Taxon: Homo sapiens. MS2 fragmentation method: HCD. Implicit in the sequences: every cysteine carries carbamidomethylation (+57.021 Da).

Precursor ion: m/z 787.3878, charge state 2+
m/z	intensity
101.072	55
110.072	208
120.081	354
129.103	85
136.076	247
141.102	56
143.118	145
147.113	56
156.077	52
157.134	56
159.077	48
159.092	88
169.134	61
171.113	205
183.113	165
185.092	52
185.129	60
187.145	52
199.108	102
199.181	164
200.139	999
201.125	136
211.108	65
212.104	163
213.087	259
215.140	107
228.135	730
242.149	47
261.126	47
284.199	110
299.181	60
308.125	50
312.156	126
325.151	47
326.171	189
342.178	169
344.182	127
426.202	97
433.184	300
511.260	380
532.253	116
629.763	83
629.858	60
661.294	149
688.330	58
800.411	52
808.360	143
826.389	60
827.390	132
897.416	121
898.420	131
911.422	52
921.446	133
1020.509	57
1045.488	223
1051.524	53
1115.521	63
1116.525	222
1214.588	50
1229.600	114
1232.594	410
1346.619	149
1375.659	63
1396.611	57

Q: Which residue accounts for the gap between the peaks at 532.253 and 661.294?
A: gap=129.041; residue=glutamate (E); residue mass=129.043

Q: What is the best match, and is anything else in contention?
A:
* NINPDVLFEVHNY | 0.99

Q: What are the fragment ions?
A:
mz,ion
200.139,a2
228.135,b2
1232.594,y10
120.081,imm(F)
433.184,y3
213.087,internal PD
136.076,imm(Y)
110.072,imm(H)
342.178,b3
212.104,internal NP
661.294,y5
1346.619,y11
808.360,y6
921.446,y7
312.156,internal PDV
532.253,y4
426.202,internal NPDV
211.108,b2-NH3
1375.659,b12-NH3
688.330,b12-NH3++
1020.509,y8
185.092,internal PD-CO
1214.588,y10-H2O
325.151,b3-NH3

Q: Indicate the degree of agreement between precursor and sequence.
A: Expected m/z 787.3859; deviation +2.4 ppm.

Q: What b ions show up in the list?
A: b2 and b3.

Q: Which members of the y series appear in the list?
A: y3, y4, y5, y6, y7, y8, y10 and y11.